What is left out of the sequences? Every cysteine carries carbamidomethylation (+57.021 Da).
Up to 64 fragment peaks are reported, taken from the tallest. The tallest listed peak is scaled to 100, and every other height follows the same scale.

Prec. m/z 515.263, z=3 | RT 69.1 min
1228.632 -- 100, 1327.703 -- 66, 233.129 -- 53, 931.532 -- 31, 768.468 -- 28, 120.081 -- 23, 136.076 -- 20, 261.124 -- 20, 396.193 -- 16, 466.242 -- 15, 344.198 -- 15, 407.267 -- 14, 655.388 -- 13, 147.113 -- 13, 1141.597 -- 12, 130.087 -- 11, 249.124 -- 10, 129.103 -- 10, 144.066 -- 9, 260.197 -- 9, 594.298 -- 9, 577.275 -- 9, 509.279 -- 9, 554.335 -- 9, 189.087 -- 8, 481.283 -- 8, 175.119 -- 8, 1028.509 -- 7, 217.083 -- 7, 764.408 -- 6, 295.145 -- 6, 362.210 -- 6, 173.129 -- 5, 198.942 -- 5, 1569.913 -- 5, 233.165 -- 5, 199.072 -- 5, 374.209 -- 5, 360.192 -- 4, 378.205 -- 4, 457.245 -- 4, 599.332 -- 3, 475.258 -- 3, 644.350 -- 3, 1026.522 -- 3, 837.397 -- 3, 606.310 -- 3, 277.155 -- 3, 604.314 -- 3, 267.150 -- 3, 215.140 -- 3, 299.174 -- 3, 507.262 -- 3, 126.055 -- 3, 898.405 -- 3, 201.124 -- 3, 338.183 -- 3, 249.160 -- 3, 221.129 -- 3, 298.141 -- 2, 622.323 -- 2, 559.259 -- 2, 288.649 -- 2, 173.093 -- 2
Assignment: DTVSLLEGLQGAYR, carrying a sodium ion in place of a proton (+21.982 Da) at an undetermined site (0.90)
Protein match: Do family serine endopeptidase (FUT82_02860, A0A0B7GXS8) | Neutral mass: 1542.767 Da
Fragment matches:
ion	m/z
immonium Y	136.076
int(TV-CO)	173.129
y1	175.119
a2	189.087
b2-H2O	199.072
int(TV)	201.124
b2	217.083
b3-H2O	298.141
int(GLQ)	299.174
y2	338.183
y4	466.242
y5-NH3	577.275
y5	594.298
y11-NH3++	606.310
y7	764.408
b8	837.397
y8-NH3	898.405
y9	1028.509
y10	1141.597
y11	1228.632
y12	1327.703

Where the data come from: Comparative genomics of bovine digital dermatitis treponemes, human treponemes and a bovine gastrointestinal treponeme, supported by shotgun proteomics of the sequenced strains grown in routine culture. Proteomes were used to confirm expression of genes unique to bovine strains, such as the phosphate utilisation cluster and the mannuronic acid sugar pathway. Sample conditions: organism: Treponema phagedenis; material: cell pellet. Digestion: trypsin. Measured on Q Exactive.